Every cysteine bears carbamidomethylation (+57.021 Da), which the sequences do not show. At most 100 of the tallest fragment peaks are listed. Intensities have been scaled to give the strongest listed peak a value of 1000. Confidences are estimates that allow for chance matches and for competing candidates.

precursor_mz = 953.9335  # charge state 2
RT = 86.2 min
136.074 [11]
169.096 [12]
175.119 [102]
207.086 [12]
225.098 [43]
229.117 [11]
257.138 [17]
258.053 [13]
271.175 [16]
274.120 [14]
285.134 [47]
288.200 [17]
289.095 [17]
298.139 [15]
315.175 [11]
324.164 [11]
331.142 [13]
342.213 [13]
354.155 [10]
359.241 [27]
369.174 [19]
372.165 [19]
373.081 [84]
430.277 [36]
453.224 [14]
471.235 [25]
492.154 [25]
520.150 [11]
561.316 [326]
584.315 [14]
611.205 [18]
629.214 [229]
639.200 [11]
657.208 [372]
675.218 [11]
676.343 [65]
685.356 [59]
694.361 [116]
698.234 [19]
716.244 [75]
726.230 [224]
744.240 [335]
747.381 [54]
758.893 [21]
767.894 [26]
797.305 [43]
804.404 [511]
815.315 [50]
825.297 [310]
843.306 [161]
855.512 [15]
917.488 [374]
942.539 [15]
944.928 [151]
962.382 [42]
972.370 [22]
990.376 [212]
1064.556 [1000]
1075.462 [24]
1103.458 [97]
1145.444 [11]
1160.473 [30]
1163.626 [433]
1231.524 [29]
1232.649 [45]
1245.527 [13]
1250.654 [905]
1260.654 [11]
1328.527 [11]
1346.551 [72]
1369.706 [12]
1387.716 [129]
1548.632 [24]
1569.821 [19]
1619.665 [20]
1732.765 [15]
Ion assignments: 175.12 [y1 +R] | 561.32 [y4 +ETR] | 747.38 [y5 +W] | 804.40 [y6 +G] | 1103.46 [b9] | 1160.47 [b10 +G] | 1346.55 [b11 +W] | 1732.77 [b14 +ETR] | 1328.53 [b11-H2O] | 1075.46 [a9] | 944.93 [p-H2O^2+] | 136.07 [Y immonium]
Rank 1: M(+15.99)VYTGAWYDGWETRR
Certainty: 0.85
Modified residues: oxidation on M1
Chemical formula: C86H119N23O25S
Mass error: +3.0 ppm
Explained intensity: 19%
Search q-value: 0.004
Protein: allantoicase (SMACR_02497, A0A8S8ZGK0)
Organism: Sordaria macrospora
Precursor neutral mass: 1905.852 Da
Order taken from the database: M1-D9, E12-R14

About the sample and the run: Sample origin: Sordaria macrospora. The sample: strain: R19027 (wild type); genotype: wild type; genome: PRJNA391581; material: mycelium; time: 7 days; medium: BMM liquid medium; method: trypsin digestion, pH 8. The protease used was trypsin.